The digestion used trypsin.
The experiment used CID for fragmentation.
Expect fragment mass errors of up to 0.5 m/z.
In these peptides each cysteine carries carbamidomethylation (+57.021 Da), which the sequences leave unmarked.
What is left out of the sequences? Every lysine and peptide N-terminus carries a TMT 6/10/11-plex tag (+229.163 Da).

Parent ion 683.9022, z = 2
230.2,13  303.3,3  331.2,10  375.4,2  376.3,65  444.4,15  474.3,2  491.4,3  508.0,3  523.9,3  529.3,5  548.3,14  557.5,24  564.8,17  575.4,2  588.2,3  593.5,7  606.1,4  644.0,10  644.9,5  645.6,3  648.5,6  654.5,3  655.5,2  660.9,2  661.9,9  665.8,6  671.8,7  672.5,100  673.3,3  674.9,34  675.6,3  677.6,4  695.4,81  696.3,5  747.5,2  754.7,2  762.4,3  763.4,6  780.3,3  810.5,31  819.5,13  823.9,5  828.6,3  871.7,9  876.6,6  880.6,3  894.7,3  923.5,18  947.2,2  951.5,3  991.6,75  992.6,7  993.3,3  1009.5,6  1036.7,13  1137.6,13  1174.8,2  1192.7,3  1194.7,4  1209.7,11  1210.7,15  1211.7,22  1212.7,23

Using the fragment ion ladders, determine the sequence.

The 2+ precursor ion, m/z 683.9022, has neutral mass 1365.790 Da.

Reading from the C-terminal end, the y series starts at water plus a proton (19.018):
y1 376.3: +357.3 = K(+229.16)
y2 491.4: +115.1 = D
y3 548.3: +56.9 = G
y4 695.4: +147.1 = F
y5 810.5: +115.1 = D
y6 923.5: +113.0 = L/I
y7 1036.7: +113.2 = L/I
Interval from the last y ion to the full peptide (MH+): 330.1 = T with the terminal +229.16

From the N-terminus, the b series, with one proton (1.007) as its origin:
b1 331.2: +330.2 = T with the terminal +229.16
b2 444.4: +113.2 = L/I
b3 557.5: +113.1 = L/I
b4 672.5: +115.0 = D
b5 819.5: +147.0 = F
b6 876.6: +57.1 = G
b7 991.6: +115.0 = D
Gap from the last b ion to MH+ - H2O: 357.2 = K(+229.16)

Matched to TLLDFGDK, 1365.791 Da calc. The masses do not tell L from I, so that choice is not read from the ladders.

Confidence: firm, 99%
Fragment assignments: 303.3 [a1], 331.2 [b1], 376.3 [y1], 444.4 [b2], 474.3 [y2-17], 491.4 [y2], 548.3 [y3], 557.5 [b3], 654.5 [b4-18], 672.5 [b4], 673.3 [b4 M+1], 674.9 [prec-18^2+], 695.4 [y4], 696.3 [y4 M+1], 810.5 [y5], 819.5 [b5], 876.6 [b6], 923.5 [y6], 991.6 [b7], 992.6 [b7 M+1], 1036.7 [y7]